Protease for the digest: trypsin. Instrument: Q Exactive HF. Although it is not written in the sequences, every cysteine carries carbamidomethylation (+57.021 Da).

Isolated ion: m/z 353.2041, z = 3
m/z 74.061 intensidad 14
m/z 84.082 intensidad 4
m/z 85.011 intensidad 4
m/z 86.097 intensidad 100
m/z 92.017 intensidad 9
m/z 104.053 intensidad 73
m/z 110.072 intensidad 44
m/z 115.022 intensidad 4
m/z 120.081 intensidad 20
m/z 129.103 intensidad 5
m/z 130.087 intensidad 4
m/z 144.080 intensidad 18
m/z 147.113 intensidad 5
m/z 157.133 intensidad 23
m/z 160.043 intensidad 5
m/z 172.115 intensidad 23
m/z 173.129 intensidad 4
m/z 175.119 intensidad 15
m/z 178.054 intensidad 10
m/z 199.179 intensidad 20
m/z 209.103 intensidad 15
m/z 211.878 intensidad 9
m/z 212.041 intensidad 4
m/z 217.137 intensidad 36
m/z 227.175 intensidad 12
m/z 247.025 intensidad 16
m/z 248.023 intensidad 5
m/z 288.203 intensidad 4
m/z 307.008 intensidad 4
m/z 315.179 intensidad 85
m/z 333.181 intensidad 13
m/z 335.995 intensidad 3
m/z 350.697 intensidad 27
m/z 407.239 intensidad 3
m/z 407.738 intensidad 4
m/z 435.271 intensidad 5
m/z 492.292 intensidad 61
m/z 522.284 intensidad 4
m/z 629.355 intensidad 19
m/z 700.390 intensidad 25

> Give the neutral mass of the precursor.
By the relation M = (m/z − 1.00728) × 3, M is 1056.590 Da.

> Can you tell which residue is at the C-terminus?
Residue: arginine (R).

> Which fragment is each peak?
175.119 y1 +R
288.203 y2 +L
435.271 y3 +F
492.292 y4 +G
629.355 y5 +H
315.179 y5(2+)
700.390 y6 +A
350.697 y6(2+)
407.239 y7(2+) +L
217.137 a2
199.179 LL-28 internal
209.103 AH internal
227.175 LL internal
86.097 imm(L/I)
104.053 imm(M)
110.072 imm(H)
120.081 imm(F)

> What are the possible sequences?
MLLAHGFLR
Confidence in the match: very strong, 99%

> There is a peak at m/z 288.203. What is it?
m/z 288.203 is y2: the last 2 residues (LR), charge 1+.

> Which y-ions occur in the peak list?
y1, y2, y3, y4, y5, y6 and y7.

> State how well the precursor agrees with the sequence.
Since the calculated m/z is 353.2040, the error works out to +0.2 ppm.

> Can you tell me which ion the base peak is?
The peak at m/z 86.097 is imm(L/I): the immonium ion of leucine or isoleucine.